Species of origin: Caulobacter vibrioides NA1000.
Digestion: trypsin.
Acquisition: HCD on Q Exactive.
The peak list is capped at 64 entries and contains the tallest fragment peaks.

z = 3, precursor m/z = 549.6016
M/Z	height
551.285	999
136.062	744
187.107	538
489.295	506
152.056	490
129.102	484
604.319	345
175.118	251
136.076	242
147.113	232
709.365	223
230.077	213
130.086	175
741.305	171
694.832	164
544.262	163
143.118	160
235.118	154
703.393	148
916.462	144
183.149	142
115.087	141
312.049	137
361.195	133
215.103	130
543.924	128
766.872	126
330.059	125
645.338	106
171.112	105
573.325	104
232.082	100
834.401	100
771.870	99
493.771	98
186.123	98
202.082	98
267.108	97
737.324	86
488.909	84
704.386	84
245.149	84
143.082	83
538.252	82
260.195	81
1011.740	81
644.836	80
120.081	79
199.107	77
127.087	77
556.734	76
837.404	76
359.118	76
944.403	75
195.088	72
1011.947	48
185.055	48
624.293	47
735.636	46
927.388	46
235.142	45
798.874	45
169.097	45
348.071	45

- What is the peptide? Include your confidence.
  NDEVRDSQVDWRK
Match confidence: very strong

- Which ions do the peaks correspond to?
  147.113 -> y1, 489.295 -> y3, 245.149 -> y3²⁺, 604.319 -> y4, 703.393 -> y5, 644.836 -> y10²⁺, 709.365 -> y11²⁺, 766.872 -> y12²⁺, 230.077 -> b2, 359.118 -> b3, 944.403 -> b8, 129.102 -> y1-H2O, 130.086 -> y1-NH3, 927.388 -> b8-NH3, 202.082 -> a2, 543.924 -> precursor-NH3³⁺, 544.262 -> precursor-NH3³⁺ M+1, 645.338 -> y10²⁺ M+1

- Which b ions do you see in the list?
  b2, b3 and b8.

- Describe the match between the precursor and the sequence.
  The theoretical value, m/z 549.6009, yields a relative error of +1.3 ppm.

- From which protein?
  TonB-dependent outer membrane receptor ChvT (chvT, A0A0H3CCA6), residues 226 to 238.

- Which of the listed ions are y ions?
  y1, y3, y4, y5, y10, y11 and y12.